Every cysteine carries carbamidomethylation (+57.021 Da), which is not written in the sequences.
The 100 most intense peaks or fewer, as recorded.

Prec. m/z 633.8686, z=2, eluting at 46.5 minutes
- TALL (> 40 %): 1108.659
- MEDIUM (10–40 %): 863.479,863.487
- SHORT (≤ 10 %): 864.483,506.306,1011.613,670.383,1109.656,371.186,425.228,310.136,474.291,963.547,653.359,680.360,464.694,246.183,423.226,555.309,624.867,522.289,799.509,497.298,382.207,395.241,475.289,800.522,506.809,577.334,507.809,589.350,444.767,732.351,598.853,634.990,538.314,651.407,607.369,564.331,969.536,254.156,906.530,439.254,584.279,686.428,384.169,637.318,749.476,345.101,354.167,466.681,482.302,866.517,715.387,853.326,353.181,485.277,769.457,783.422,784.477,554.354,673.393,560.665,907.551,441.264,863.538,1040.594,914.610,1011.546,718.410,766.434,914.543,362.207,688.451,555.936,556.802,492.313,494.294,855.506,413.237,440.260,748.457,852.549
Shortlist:
- ASPPDLVILDVK - very high
Modifications: none
Calculated monoisotopic mass: 1265.7231 Da
Bond coverage: 7 of 11
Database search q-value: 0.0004
Protein match: Two-component response regulator chvI (chvI, A0A0H3C437)
Protein's organism: Caulobacter vibrioides
Precursor neutral mass: 1265.723 Da
Ions assigned: 1108.659 = y10; 506.306 = y9²⁺; 1011.613 = y9; 1109.656 = y10 13C; 474.291 = y4; 680.360 = b7; 246.183 = y2; 423.226 = int PPDL; 624.867 = precursor-H2O²⁺; 522.289 = int PPDLV; 497.298 = y9-H2O²⁺; 475.289 = y4 13C; 506.809 = y9²⁺ 13C; 589.350 = y11-H2O²⁺; 651.407 = int PDLVIL; 906.530 = b9; 353.181 = b4; 914.543 = y8

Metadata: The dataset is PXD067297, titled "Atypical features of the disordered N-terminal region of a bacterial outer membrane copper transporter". The sample was taken from Caulobacter vibrioides NA1000. Experimental condition: strain: NA1000; medium: PYE. Proteins were cut into peptides with trypsin. Note that the instrument was timsTOF Pro.